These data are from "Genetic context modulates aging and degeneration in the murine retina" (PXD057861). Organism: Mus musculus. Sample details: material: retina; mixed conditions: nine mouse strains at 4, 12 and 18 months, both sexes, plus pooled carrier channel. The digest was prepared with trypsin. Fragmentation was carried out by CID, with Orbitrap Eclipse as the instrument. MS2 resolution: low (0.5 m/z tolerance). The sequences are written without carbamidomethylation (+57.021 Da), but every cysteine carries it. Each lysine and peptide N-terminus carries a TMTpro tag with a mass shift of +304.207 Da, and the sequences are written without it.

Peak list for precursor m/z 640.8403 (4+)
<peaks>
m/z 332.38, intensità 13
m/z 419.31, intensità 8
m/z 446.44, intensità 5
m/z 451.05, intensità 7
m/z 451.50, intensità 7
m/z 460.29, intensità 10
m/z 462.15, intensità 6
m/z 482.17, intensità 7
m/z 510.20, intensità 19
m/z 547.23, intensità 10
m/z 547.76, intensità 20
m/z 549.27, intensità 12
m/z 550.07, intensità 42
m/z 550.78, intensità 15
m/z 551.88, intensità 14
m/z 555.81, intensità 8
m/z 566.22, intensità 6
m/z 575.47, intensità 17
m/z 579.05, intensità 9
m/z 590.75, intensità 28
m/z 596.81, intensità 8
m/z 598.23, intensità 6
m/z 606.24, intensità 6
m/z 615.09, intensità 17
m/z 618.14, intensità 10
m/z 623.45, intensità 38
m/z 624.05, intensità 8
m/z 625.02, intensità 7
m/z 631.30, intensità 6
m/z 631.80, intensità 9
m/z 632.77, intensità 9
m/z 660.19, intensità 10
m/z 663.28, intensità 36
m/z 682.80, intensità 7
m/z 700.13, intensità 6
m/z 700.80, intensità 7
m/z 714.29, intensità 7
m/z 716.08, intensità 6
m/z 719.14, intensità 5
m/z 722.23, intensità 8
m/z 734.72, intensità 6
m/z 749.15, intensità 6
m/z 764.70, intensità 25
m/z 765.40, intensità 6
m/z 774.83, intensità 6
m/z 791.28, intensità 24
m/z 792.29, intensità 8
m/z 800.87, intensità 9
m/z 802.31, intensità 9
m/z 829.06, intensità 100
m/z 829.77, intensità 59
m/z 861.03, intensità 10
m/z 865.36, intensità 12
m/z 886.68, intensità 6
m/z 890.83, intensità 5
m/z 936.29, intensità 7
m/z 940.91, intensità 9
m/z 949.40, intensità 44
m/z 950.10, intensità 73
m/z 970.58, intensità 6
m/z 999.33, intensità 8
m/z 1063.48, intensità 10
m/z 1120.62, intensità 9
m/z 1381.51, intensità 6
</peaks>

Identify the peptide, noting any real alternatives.
LLEEFVNHIQELQIMDER
Reliability: secure, 99%

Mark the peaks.
y3 +DER: 419.31
y4 +M: 550.07
y5 +I: 663.28
y5(2+): 332.38
y6 +Q: 791.28
y14(2+): 886.68
b3 +LLE: 660.19
b5 +EF: 936.29
b7(2+) +VN: 575.47
b10(2+) +HIQ: 764.70
b11(2+) +E: 829.06
b13(2+) +LQ: 949.40
b13-NH3(2+) or b13-H2O(2+): 940.91
y6 M+1: 792.29

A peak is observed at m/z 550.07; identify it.
For m/z 550.07, the assignment is y4: the last 4 residues (MDER), charge 1+.

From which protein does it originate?
Exocyst complex component 5 (Exoc5, Q3TPX4), residues 42 to 59.

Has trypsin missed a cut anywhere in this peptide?
Missed cleavages: none.